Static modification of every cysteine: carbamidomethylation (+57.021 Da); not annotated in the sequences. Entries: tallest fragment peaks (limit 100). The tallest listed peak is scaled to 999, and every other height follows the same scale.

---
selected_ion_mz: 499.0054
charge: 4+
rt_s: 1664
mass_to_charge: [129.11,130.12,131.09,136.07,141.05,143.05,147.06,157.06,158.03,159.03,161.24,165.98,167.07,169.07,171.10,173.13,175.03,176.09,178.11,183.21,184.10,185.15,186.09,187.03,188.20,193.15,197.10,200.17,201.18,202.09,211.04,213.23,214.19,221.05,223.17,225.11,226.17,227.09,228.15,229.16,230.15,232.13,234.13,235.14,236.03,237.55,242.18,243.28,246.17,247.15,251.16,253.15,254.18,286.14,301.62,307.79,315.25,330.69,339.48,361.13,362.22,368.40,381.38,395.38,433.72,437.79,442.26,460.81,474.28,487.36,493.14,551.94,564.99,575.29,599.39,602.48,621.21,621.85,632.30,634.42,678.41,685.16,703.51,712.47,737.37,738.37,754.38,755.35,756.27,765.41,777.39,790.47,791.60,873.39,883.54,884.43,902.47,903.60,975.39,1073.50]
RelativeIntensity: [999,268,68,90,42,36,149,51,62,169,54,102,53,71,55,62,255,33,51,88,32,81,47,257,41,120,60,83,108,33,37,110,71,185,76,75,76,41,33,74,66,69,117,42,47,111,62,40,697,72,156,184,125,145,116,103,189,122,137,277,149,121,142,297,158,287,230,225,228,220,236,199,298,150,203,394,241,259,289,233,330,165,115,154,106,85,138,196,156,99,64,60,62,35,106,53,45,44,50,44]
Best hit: IHGRPGFHAETSAGTIDAR
Chance of being right: 0.99
Chemical formula: C85H133N29O27; Monoisotopic mass: 1991.9926 Da; Precursor error: -0.0 ppm; Backbone bonds with an ion: 11 of 18; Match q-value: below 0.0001; From protein: Flavin-containing monooxygenase FMO (MSMEI_1641, I7FGZ2); Position in protein: 107-125; Observed mass: 1991.992 Da; Residues the ladder does not order: I1-H2, G3-H8, S12-A13
Ions assigned:
ion	m/z
y1-H2O	157.06
y1-NH3	158.03
y1	175.03
a2	223.17
y2	246.17
b2	251.16
y3	361.13
y4	474.28
b9 2+	487.36
b10 2+	551.94
y5	575.29
b11 2+	602.48
y6	632.30
a7	737.37
b7 or y15 2+	765.41
y8	790.47
y9-H2O	873.39
b8	902.47
y11-H2O	1073.50

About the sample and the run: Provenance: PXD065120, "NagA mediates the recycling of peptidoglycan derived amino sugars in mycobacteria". The material is from Mycolicibacterium smegmatis. Sample conditions: material: whole cells; medium: Middlebrook 7H9; time: mid-exponential phase (OD600 0.8); genotype: nagA deletion mutant. Protease used: trypsin. Recorded on Orbitrap Fusion. Fragments were measured at unit resolution, so match them within 0.5 m/z.